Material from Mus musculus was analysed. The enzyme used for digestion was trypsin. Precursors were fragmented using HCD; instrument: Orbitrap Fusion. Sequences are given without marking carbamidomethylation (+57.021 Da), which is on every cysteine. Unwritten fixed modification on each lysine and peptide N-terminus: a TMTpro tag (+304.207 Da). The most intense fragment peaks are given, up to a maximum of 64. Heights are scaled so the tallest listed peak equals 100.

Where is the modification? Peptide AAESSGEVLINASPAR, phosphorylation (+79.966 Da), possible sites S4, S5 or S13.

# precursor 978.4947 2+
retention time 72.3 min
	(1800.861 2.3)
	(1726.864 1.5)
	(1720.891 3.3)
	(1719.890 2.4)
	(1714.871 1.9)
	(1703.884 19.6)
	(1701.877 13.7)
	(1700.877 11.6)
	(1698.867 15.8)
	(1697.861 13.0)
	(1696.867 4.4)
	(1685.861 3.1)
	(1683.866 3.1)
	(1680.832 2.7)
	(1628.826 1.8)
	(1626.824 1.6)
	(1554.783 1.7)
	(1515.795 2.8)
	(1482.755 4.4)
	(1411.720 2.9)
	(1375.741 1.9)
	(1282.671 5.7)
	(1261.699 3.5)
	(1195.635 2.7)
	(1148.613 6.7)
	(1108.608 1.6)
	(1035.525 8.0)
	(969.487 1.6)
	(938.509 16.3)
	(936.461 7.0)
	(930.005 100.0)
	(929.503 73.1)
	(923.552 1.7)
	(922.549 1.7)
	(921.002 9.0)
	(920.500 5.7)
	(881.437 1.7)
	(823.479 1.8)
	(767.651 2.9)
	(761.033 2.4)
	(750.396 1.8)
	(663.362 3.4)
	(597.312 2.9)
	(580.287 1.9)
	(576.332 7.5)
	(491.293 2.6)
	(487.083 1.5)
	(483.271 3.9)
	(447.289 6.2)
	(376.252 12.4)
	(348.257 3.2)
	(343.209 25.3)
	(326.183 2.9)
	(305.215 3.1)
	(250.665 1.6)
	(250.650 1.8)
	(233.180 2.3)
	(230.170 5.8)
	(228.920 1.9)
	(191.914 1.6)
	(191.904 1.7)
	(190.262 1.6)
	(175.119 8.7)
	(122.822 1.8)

The site is S13: AAESSGEVLINAS(ph)PAR. The observation of b7 at 936.461, b8 at 1035.525 and b9 at 1148.613 is consistent with S13 and inconsistent with S5. S13, not S4, is consistent with b7 at 936.461, b8 at 1035.525 and b9 at 1148.613.

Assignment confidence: very strong, 99%
Peak assignments:
y1: 175.12
y3: 343.21
b1: 376.25
b2: 447.29
b3: 576.33
b4: 663.36
b5: 750.40
b7: 936.46
b8: 1035.53
b9: 1148.61
b10: 1261.70
b11: 1375.74
y3-NH3: 326.18
y5-H3PO4: 483.27
y6-H3PO4: 597.31
y8-H3PO4: 823.48
y9-H3PO4: 922.55
y11-H3PO4: 1108.61
y12-H3PO4: 1195.64
y13-H3PO4: 1282.67
y14-H3PO4: 1411.72
y15-H3PO4: 1482.76
b13-H3PO4: 1515.80
a1: 348.26
precursor-H3PO4^2+: 929.50
precursor-H2O^2+: 969.49
whole tag: 305.22
y9-H3PO4 iso1: 923.55
precursor-H3PO4^2+ iso1: 930.01